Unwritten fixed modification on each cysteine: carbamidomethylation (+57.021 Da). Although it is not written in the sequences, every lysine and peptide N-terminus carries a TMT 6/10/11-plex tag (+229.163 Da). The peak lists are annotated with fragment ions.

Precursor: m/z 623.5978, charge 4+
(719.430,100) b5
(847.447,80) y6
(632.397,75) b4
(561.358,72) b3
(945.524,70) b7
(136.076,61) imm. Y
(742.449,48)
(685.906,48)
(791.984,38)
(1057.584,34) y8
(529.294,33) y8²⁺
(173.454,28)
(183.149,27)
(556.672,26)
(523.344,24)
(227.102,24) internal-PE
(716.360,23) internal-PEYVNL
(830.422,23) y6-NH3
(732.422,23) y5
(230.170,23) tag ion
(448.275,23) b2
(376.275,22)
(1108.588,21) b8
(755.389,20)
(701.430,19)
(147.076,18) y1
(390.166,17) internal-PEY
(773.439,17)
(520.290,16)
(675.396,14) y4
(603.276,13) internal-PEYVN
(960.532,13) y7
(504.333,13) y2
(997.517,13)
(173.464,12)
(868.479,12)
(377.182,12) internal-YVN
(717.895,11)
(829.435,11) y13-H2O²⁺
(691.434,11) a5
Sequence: AFLASPEYVNLPIN[Deamidated]GNGKQ [95%]
Chemical formula: C108[13C]8H181N25[15N]2O33 | Share of listed intensity explained: 68% | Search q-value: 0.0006 | Measured neutral mass: 2490.362 Da

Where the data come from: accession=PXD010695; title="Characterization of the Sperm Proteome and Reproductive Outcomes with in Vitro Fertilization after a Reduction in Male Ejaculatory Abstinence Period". Species of origin: Homo sapiens. Sample details: material: sperm from semen; clinical group: normal. For digestion, trypsin was used. Fragmentation by HCD; spectra measured on Orbitrap Fusion.